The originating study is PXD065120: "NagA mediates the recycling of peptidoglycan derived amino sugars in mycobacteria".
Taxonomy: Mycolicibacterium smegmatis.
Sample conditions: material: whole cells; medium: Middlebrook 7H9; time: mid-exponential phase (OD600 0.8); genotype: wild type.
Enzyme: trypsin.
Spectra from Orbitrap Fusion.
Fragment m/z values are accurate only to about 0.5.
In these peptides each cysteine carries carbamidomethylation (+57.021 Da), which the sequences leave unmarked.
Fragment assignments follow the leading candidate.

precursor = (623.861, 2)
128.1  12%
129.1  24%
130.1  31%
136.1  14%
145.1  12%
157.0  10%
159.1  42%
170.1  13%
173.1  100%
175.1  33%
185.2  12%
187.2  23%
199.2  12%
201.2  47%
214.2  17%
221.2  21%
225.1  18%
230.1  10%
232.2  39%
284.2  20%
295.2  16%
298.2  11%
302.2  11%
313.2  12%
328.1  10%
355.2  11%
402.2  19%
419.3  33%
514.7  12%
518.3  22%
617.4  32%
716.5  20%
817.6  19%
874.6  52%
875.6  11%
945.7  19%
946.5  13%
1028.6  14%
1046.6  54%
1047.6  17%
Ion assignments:
a2+	173.1
y1+	175.1
b2+	201.2
b3-H2O+	284.2
b3+	302.2
b4-H2O+	355.2
a5+ or y3-NH3+	402.2
y3+	419.3
y4+	518.3
y5+	617.4
y6+	716.5
y7+	817.6
y8+	874.6
y8+ M+1	875.6
y9+	945.7
y9+ M+1	946.5
y10-H2O+	1028.6
y10+	1046.6
y10+ M+1	1047.6
Leading candidate: TVTAGTVVVPFR
Confidence in the match: almost certain
Elemental formula: C57H95N15O16
Theoretical neutral mass: 1245.7081 Da
Matched intensity: 60%
Protein match: 3-isopropylmalate dehydratase small subunit (leuD, A0QUZ0)
Order not shown by the fragments: T1-V2, P10-F11